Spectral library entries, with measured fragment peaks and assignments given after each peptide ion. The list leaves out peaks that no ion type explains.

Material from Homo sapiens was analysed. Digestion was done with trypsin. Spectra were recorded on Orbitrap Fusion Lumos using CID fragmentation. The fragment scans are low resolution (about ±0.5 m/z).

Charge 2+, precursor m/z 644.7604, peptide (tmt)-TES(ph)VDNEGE
205.13 13 y2
316.09 5 y3-H2O
334.07 5 y3
448.13 7 y4
460.33 6 b2
529.10 3 b3-H3PO4
563.07 18 y5
628.21 19 b4-H3PO4
635.84 100 parent-H2O++
726.33 14 b4
829.10 7 y7
841.21 17 b5
955.35 20 b6
986.34 9 b7-H3PO4
1084.48 67 b7
1124.33 3 b8-NH3
1141.51 13 b8
Confidence: high, 90%
Lower-ranked matches: (tmt)-T(ph)ESVDNEGE (very low, 5%)

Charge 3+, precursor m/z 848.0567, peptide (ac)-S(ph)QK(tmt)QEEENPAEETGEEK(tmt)
376.29 54 y1
505.29 69 y2
506.30 17 y2 13C
556.93 19 b7-H3PO4++
609.97 66 y9++
613.99 42 b8-H3PO4++
634.31 40 y3
635.31 9 y3 13C
662.79 12 b8++ or b9-H3PO4++
666.76 17 y10++
673.27 11 y4-H2O
691.29 100 y4
692.41 29 y4 13C
697.94 30 b10-H3PO4++
711.22 9 b9++
746.91 20 b10++
762.25 41 b11-H3PO4++
774.32 10 y5-H2O
792.29 60 y5
793.33 22 y5 13C
796.28 9 y12++
827.31 75 b12-H3PO4++
876.32 13 b12++
877.61 51 b13-H3PO4++
921.35 40 y6
922.35 16 y6 13C
926.55 80 b13++
946.02 40 b14-H2O++
952.46 15 b5
970.69 74 b15-H3PO4++
1019.66 43 b15++
1032.39 9 y7-H2O
1050.40 15 y7
1081.48 13 b6
1084.23 42 b16++
1210.51 28 b7
1211.57 15 b7 13C
1218.44 10 y9
1226.48 24 b8-H3PO4
1227.66 20 b8-H3PO4 13C
1324.44 72 b8
1325.51 46 b8 13C
Confidence: very high, 99%